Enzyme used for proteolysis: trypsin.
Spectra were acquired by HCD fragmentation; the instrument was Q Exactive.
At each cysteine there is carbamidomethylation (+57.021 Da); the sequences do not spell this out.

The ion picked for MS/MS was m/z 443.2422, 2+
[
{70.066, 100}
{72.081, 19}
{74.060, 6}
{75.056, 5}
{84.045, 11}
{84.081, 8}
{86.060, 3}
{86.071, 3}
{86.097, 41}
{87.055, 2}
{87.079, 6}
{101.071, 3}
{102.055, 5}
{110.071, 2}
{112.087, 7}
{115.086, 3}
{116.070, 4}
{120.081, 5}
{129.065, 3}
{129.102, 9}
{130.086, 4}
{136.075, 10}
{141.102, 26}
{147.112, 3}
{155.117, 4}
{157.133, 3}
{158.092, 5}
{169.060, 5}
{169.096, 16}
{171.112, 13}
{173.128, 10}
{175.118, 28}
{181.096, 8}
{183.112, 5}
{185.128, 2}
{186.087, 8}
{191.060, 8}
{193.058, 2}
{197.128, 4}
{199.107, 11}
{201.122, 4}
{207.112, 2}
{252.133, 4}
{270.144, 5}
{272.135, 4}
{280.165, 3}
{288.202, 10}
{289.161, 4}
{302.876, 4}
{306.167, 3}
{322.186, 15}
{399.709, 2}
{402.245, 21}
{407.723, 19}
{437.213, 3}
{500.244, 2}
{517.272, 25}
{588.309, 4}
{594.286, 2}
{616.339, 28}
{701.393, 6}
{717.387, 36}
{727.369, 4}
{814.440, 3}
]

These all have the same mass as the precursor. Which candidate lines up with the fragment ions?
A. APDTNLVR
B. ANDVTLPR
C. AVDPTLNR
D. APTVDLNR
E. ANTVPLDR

Candidate D.

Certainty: 99%
Interpreted peaks: 70.066 (imm(P)); 86.097 (imm(L/I)); 717.387 (y6); 175.118 (y1); 616.339 (y5); 141.102 (a2); 517.272 (y4); 402.245 (y3); 407.723 (y7++); 72.081 (imm(V)); 169.096 (b2); 171.112 (int PT-CO); 199.107 (int PT); 173.128 (int TV-CO); 181.096 (int PT-H2O); 112.087 (imm(R-NH3)); 74.060 (imm(T)); 270.144 (b3); 158.092 (y1-NH3); 183.112 (int TV-H2O); 201.122 (int TV); 272.135 (y2-NH3); 252.133 (b3-H2O); 289.161 (y2); 814.440 (y7); 500.244 (y4-NH3); 87.055 (imm(N))